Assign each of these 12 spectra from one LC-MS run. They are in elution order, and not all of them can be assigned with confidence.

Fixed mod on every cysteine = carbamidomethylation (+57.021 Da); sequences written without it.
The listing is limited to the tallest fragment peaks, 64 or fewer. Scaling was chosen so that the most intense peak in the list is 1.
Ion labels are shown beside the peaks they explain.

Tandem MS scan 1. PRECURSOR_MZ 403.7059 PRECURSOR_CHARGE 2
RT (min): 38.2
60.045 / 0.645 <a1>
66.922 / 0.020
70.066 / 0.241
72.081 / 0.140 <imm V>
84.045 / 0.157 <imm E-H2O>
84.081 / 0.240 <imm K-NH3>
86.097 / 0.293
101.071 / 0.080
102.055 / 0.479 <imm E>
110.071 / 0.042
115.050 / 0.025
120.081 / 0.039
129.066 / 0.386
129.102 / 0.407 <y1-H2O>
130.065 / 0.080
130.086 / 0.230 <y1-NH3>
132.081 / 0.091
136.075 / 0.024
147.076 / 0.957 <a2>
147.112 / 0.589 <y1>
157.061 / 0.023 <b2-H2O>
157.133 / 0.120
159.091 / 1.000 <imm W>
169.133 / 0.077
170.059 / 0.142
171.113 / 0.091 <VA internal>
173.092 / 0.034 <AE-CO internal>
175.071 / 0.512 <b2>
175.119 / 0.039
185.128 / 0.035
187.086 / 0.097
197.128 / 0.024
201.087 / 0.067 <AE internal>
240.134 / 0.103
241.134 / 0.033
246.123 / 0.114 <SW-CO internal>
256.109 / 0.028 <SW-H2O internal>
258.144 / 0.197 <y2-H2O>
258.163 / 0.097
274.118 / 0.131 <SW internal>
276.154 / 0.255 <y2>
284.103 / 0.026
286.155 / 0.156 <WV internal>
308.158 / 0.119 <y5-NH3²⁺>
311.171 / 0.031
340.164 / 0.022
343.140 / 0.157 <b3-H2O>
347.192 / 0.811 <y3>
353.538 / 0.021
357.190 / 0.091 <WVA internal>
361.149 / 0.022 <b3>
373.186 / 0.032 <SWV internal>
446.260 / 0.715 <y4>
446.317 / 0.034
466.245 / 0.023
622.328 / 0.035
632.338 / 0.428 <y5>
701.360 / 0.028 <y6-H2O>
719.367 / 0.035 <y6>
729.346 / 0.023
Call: SSWVAEK, confident
Precursor mass error: +0.3 ppm; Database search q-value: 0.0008; Specificity: one end was not made by the enzyme

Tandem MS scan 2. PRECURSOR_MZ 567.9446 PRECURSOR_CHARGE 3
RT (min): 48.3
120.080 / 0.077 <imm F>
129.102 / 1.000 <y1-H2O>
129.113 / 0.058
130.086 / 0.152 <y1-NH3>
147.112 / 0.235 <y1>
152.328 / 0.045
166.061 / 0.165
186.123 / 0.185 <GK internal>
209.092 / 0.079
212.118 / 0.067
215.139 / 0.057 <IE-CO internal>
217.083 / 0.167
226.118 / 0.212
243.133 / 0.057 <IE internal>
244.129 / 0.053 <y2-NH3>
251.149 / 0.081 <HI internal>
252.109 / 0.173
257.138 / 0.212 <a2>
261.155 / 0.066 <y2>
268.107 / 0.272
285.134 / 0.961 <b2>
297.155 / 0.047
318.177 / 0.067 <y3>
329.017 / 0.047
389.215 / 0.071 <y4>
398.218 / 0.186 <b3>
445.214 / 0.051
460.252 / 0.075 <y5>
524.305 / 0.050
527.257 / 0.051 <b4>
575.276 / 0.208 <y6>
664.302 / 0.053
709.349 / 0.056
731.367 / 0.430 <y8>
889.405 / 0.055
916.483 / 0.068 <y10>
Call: FHIEEEGKGVDAAGNK at M+1, confident
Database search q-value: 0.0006

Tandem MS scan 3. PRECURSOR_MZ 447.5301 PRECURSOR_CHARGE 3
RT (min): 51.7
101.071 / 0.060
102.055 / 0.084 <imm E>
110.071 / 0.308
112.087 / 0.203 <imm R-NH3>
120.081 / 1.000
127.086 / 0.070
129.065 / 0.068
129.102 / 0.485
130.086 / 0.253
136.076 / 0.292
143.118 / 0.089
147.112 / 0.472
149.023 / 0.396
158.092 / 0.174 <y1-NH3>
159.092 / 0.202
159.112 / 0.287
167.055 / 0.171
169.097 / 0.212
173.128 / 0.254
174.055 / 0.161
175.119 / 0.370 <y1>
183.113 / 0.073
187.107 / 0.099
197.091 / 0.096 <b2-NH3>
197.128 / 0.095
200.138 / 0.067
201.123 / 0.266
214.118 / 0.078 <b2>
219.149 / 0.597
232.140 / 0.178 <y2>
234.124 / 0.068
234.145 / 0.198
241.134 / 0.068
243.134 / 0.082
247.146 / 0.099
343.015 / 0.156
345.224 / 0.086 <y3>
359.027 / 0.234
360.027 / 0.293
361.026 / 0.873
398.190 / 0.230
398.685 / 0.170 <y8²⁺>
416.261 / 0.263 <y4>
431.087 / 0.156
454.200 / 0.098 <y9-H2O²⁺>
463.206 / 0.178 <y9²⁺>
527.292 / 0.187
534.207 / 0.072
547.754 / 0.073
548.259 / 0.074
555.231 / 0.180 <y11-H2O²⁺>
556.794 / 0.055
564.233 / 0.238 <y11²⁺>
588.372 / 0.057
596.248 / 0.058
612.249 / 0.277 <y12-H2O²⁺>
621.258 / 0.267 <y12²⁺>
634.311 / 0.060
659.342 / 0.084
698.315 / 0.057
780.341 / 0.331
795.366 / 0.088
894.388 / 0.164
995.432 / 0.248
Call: VNSDEVGGEALGR plus a calcium ion in place of two protons (+37.947 Da), site not determined, probable

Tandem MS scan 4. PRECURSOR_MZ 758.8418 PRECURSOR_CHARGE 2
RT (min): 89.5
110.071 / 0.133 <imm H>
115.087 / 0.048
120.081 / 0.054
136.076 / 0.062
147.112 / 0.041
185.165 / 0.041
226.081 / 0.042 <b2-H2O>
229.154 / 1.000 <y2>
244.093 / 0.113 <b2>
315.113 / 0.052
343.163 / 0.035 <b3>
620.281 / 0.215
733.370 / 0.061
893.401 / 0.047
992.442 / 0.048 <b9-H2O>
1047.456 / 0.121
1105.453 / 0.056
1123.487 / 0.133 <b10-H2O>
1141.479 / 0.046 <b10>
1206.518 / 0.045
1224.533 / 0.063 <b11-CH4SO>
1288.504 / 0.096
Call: ENVDNLHTSMM(ox)PL, probable
Precursor mass error: -0.5 ppm; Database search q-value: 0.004; Specificity: one end was not made by the enzyme

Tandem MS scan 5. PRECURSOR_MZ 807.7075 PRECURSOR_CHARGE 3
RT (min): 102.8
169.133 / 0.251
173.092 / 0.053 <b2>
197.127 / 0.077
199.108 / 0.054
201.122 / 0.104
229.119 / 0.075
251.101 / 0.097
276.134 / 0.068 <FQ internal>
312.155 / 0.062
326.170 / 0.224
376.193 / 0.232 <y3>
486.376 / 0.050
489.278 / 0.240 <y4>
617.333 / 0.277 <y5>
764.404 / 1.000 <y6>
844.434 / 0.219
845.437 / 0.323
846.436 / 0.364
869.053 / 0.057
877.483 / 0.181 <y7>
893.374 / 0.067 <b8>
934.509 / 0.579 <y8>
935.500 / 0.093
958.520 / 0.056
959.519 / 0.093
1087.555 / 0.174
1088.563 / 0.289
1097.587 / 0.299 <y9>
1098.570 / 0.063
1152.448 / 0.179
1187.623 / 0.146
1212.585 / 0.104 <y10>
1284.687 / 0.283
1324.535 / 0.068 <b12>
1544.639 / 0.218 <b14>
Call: ATN(deam)YNRGDQSTDYGIFQINSR, possible; ATNYN(deam)RGDQSTDYGIFQINSR, possible
Positional isomers that this scan does not fully resolve.

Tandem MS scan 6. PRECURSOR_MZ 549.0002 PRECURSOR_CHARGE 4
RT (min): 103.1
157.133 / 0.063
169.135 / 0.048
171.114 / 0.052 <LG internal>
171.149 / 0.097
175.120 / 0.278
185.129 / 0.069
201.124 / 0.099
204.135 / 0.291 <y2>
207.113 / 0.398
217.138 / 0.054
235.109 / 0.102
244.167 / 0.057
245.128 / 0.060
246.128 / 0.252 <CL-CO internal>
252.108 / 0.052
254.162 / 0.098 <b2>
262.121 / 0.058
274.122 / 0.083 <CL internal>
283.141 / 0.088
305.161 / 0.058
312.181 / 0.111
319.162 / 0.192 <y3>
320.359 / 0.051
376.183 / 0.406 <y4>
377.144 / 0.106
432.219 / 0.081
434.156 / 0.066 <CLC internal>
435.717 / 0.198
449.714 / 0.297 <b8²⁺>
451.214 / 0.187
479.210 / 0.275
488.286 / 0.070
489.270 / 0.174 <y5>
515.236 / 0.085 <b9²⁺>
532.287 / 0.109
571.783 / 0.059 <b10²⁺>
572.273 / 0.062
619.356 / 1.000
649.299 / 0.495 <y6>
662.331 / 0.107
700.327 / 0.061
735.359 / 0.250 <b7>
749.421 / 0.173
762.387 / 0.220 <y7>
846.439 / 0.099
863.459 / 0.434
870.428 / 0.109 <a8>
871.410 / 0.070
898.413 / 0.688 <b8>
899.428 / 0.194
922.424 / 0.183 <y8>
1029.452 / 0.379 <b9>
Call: RPHETGGYMLECLCLGN(deam)GK, confident
Precursor mass error: -4.4 ppm; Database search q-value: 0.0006

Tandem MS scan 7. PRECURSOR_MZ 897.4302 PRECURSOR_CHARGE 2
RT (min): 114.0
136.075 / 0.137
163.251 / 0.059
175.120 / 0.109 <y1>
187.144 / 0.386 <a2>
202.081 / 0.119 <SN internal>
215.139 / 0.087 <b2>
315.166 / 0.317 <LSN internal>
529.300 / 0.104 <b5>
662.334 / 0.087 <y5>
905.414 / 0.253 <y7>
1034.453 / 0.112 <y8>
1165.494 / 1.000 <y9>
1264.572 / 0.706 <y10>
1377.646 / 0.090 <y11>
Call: TLSNLVMENEELNMR at M+1, confident
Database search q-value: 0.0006

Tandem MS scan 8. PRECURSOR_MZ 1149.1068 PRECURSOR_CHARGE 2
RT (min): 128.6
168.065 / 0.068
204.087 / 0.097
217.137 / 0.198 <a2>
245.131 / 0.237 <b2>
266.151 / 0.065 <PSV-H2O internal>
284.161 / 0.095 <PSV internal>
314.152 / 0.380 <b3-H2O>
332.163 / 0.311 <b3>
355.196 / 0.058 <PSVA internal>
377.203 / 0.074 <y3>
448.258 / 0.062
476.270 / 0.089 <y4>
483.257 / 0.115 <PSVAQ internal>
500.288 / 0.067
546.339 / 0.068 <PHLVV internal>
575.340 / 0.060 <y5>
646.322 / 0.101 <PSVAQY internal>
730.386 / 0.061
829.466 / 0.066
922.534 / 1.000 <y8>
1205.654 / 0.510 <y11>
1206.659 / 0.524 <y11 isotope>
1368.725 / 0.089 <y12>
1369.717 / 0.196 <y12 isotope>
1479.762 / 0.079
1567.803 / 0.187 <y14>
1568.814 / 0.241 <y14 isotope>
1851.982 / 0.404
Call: MLSLPSVAQYPADPHLVVTEK at M+2, probable
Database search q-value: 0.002

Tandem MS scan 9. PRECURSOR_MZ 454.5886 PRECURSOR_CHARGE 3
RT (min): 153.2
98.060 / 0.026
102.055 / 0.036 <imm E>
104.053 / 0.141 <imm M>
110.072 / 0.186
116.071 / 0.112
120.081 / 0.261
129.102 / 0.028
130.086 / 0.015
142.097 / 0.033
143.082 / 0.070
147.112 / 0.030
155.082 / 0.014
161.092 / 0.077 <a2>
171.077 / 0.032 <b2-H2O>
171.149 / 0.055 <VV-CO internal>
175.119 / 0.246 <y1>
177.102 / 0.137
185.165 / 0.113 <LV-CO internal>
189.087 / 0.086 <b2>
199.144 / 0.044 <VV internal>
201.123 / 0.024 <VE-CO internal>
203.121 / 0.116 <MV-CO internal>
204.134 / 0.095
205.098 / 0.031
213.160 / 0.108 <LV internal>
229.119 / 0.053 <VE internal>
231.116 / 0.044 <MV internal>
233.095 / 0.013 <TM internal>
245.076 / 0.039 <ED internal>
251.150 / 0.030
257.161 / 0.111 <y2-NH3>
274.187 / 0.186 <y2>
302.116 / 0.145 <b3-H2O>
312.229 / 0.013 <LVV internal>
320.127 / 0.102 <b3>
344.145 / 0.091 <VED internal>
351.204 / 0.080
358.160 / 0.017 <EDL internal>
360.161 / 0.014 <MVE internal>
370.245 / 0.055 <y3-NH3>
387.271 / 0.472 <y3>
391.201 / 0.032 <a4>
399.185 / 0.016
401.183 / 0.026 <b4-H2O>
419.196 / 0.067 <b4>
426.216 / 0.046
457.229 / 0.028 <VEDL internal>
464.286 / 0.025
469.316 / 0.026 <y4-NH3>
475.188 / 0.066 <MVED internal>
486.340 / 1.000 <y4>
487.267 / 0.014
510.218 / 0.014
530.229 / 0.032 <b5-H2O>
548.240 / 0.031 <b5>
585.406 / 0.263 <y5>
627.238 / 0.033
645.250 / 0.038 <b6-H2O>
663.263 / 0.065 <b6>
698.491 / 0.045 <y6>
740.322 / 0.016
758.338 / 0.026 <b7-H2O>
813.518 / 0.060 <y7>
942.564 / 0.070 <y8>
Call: STMVEDLVVLVR at M+1, confident
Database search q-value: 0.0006

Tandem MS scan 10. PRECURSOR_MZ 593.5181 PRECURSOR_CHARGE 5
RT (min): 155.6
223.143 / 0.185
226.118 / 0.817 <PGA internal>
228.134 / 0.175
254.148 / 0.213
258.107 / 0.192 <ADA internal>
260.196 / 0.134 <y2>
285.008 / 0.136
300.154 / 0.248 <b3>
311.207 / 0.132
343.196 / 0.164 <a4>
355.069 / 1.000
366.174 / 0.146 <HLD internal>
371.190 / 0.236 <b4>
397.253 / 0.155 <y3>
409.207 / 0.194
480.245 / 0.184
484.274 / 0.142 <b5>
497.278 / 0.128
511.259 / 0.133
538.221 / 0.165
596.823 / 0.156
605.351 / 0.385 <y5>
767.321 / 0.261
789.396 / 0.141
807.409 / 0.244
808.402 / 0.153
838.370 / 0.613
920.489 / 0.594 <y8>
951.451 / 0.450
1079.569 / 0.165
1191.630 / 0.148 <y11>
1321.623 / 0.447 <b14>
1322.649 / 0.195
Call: IADALASAAGHLDDLPGALSALSDLHAHKL, probable
Precursor mass error: +1.0 ppm; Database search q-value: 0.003; Specificity: one end was not made by the enzyme

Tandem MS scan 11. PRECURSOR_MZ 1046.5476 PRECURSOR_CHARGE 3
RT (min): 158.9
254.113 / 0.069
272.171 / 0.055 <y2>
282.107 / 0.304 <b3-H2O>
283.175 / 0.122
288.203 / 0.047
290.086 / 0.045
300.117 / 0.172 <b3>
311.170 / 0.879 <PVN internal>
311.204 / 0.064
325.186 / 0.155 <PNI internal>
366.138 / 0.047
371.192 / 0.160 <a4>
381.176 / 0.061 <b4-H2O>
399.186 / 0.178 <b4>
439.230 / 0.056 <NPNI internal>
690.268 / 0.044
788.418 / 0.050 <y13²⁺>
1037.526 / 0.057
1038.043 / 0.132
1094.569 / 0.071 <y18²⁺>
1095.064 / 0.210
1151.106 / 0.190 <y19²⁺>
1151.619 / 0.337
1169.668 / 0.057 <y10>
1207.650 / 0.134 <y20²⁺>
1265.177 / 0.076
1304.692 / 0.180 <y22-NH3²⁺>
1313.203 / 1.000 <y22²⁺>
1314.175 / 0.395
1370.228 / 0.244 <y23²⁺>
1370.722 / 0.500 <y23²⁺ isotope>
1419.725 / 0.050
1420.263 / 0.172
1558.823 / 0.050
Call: DSPVNPNILNWQALNYEIN(-nh3)GYVVIRPR, unlikely; DSPVNPNILNWQALN(-nh3)YEINGYVVIRPR, unlikely
Positional isomers that this scan does not fully resolve.

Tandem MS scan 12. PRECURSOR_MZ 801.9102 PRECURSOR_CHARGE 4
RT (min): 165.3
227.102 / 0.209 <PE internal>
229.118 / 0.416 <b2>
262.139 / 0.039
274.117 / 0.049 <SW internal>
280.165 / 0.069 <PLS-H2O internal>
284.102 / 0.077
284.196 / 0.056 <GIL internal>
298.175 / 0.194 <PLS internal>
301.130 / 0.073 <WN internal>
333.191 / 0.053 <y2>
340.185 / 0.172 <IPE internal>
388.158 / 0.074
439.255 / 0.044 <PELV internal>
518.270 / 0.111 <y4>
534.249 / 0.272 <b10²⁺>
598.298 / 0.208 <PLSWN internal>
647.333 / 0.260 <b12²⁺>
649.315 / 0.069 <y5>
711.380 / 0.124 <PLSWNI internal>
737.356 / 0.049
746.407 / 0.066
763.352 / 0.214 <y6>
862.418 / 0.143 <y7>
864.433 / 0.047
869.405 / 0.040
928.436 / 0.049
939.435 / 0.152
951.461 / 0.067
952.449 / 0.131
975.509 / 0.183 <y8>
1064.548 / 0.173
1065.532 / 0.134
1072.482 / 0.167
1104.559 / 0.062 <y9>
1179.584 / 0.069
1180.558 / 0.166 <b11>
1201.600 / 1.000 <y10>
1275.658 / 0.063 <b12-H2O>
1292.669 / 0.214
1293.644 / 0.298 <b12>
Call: DILSSNN(deam)QHGILPLSWNIPELVNMGQWK, unlikely; DILSSN(deam)NQHGILPLSWNIPELVNMGQWK, unlikely; DILSSNNQ(deam)HGILPLSWNIPELVNMGQWK, unlikely
Positional isomers that this scan does not fully resolve.

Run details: enzyme=trypsin. Measured on Q Exactive Plus.